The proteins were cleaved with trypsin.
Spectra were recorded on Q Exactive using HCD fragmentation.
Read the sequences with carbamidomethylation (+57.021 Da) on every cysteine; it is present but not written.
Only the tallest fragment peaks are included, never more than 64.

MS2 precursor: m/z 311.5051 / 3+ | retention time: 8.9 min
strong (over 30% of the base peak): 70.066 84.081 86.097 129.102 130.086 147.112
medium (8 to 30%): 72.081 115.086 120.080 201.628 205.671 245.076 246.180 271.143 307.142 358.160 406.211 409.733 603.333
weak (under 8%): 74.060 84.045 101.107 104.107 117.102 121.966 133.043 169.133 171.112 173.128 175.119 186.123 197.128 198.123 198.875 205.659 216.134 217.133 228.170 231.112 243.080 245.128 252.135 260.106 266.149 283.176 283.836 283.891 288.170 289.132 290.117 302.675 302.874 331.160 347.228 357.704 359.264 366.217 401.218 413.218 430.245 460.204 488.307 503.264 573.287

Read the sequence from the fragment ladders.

In neutral form, the 3+ precursor at m/z 311.5051 has a mass of 931.493 Da.

From the C-terminus, the y series, with water plus one proton (19.018) as its origin:
y1 147.112: +128.094 = K
y2 307.142: +160.030 = C(+57.02)
y3 406.211: +99.069 = V
y4 503.264: +97.053 = P
From the final y ion to the full peptide (MH+): 429.24 = a gap (residues unknown)

b ladder as read from the N-terminus, with a proton (1.007) as the base:
b2 186.123: +185.116 = a gap, perhaps G + K
b3 283.176: +97.053 = P
b4 430.245: +147.069 = F

These singly charged ions give only part of the sequence: {185.116}PFPVCK.

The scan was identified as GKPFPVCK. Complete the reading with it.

GK accounts for the 185.116 gap (calc. 185.116).
Whole peptide: calculated 931.495 Da, measured 931.493.

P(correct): 99%
Explained peaks:
mz,ion
147.112,y1+
74.060,y1++
307.142,y2+
406.211,y3+
503.264,y4+
252.135,y4++
186.123,b2+
283.176,b3+
430.245,b4+
129.102,y1-H2O+
130.086,y1-NH3+
289.132,y2-H2O+
290.117,y2-NH3+
266.149,b3-NH3+
413.218,b4-NH3+
70.066,immonium P
72.081,immonium V
84.081,immonium K-NH3
101.107,immonium K
120.080,immonium F
133.043,immonium C(cam)